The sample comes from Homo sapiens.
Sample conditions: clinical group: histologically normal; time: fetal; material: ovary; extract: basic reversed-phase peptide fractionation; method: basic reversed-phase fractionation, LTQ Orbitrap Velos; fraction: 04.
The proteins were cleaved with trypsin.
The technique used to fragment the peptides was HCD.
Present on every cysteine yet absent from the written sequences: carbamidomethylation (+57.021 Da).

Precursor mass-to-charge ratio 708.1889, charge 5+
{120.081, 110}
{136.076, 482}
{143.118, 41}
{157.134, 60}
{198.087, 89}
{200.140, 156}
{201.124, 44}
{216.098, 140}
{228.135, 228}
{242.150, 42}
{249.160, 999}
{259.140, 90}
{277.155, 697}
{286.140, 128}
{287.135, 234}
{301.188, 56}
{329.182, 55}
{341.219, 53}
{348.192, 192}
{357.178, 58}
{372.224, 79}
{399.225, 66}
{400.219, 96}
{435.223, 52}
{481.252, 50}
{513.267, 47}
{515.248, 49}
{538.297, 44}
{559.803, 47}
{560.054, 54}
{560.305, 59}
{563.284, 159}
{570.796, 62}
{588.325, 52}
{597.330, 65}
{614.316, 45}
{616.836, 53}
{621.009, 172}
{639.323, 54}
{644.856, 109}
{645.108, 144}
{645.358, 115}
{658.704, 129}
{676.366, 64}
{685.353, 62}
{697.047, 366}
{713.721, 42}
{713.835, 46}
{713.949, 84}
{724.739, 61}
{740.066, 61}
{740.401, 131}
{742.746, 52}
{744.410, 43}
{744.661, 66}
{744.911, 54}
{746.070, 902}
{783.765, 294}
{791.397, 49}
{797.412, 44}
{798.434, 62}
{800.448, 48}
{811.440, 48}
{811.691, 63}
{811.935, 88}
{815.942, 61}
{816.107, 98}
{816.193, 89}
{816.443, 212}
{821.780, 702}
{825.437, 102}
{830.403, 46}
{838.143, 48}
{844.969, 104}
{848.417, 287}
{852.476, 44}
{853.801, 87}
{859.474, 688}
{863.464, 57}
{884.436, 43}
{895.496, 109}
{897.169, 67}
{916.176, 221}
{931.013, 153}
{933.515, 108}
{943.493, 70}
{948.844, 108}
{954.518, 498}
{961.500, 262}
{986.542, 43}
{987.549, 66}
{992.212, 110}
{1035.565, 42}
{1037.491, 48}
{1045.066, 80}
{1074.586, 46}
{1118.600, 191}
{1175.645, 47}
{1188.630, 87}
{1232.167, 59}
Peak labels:
120.08  immonium F
136.08  immonium Y
198.09  int ASG-H2O
200.14  int IN-CO
216.10  int ASG
228.14  int IN
242.15  int GAI
249.16  a2
277.16  b2
286.14  int IDG
287.14  int ASGA
329.18  int LASG
341.22  int IIN
348.19  b3
357.18  int GAID
399.23  int IDGI
435.22  b4
563.28  b6
570.80  y10++
597.33  y16+++
621.01  y17+++
639.32  y11++
658.70  y18+++
676.37  b7
697.05  y19+++
746.07  y20+++
783.77  y21+++
791.40  b8
797.41  y7
821.78  y22+++
830.40  b9-H2O
844.97  y15++
848.42  b9
859.47  y23+++
895.50  y16++
897.17  y24+++
916.18  y25+++
931.01  y17++
943.49  b10-H2O
954.52  y26+++
961.50  b10
987.55  y18++
992.21  y27+++
1045.07  y19++
1074.59  b11
1118.60  y20++
1188.63  b12
1232.17  y22++
Suggested sequence: YLASGAIDGIINIFDIATGKLLHTLEGHAM(ox)PIR 99%
Calculated mass: 3535.8861 Da; Precursor error: +6.2 ppm; Matched intensity: 74%; Source protein: Superkiller complex protein 8 (SKIC8, Q9GZS3); Organism: Homo sapiens; Order not shown by the fragments: Y1-L2, G5-A6, G19-L22, T24-E26, G27-R33